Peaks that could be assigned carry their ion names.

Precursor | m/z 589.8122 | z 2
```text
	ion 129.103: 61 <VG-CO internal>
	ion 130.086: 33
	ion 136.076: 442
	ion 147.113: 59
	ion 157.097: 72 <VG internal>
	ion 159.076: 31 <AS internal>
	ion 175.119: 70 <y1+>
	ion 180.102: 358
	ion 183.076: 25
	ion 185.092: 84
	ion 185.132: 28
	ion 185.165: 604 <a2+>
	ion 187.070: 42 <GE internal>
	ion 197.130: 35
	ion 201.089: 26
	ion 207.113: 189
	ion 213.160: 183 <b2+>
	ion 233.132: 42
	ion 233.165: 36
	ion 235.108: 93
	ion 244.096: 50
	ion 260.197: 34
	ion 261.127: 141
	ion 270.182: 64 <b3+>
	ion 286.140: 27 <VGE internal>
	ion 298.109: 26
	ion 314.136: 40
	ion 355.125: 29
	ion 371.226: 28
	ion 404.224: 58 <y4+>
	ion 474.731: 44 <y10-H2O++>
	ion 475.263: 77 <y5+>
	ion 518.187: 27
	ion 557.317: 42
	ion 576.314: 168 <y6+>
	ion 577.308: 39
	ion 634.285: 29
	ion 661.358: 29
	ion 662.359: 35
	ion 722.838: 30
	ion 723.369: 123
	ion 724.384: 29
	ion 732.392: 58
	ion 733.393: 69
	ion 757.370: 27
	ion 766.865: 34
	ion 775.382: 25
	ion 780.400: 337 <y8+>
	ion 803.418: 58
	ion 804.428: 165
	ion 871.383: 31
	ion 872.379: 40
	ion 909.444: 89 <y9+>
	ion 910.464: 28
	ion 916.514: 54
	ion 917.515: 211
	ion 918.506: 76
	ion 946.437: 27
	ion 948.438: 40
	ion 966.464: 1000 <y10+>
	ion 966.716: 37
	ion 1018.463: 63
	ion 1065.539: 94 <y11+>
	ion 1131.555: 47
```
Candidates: {"LVGEGFTASAAR": "99%"}
Modifications: none; Formula: C51H83N15O17; Calculated monoisotopic mass: 1177.6091 Da; Precursor mass error: +0.6 ppm; Share of listed intensity explained: 48%; Bond coverage: 8 of 11; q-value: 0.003; Neutral mass: 1177.610 Da; Peptide ends: one end was not made by the enzyme

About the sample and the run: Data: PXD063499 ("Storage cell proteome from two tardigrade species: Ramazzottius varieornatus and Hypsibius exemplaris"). Organisms in this study: Ramazzottius varieornatus and Hypsibius exemplaris. Storage cells from 100 starved adults per replicate isolated in HBSS, filtered (35 µm), processed with iST kit (lysis, trypsin digestion); nanoLC C18 120 min gradient, Orbitrap Exploris 480 with FAIMS (CV -45/-60), DDA HCD. Sample conditions: material: storage cells; treatment: starved 48 h. Digest: trypsin. Mass spectrometer: Orbitrap Exploris 480. Fragmentation method: HCD.